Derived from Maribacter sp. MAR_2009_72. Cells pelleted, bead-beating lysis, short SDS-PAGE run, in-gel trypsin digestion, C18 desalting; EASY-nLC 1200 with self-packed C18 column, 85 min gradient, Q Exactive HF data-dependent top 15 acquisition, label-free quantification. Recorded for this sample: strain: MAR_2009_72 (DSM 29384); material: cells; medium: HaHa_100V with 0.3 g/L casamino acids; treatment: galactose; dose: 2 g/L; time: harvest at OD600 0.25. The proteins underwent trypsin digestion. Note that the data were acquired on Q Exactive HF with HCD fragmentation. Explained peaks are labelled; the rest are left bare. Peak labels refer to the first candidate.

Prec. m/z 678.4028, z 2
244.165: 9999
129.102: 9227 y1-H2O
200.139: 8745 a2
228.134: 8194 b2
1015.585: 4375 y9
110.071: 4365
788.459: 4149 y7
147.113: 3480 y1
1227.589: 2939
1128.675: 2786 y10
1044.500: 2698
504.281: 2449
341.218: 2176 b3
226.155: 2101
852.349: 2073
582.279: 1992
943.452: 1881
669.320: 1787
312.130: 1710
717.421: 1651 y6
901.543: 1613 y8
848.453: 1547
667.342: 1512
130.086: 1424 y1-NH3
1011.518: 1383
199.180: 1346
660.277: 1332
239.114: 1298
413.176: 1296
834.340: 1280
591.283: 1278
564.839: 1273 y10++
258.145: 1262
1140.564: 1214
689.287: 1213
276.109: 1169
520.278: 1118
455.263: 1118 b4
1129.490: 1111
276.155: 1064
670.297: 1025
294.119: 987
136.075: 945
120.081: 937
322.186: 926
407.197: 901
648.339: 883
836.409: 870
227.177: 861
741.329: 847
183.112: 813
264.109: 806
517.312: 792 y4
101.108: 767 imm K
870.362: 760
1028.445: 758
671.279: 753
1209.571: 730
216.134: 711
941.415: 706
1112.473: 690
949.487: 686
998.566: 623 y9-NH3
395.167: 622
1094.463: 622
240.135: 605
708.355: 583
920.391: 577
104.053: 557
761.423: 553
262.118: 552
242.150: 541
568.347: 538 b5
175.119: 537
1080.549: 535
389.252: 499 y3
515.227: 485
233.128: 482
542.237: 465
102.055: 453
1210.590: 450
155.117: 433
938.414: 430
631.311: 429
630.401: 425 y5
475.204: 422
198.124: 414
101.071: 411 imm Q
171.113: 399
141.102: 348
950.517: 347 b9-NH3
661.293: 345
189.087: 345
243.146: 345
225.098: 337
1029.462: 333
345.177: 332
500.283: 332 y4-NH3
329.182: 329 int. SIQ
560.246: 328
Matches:
* NIINIASIQNKK [0.99]
Modified residues: none
Matched intensity: 39%
Bond coverage: 9 of 11
Measured neutral mass: 1354.791 Da
Another precursor seems to contribute: KSEYSIQLMEK (2+), giving b2 216.134, y2 276.155, b3 345.177, y3 407.197, y4 520.278, y5 648.339, b6 708.355, y6 761.423, b7 836.409, y7 848.453, y8 1011.518, y9 1140.564, y10 1227.589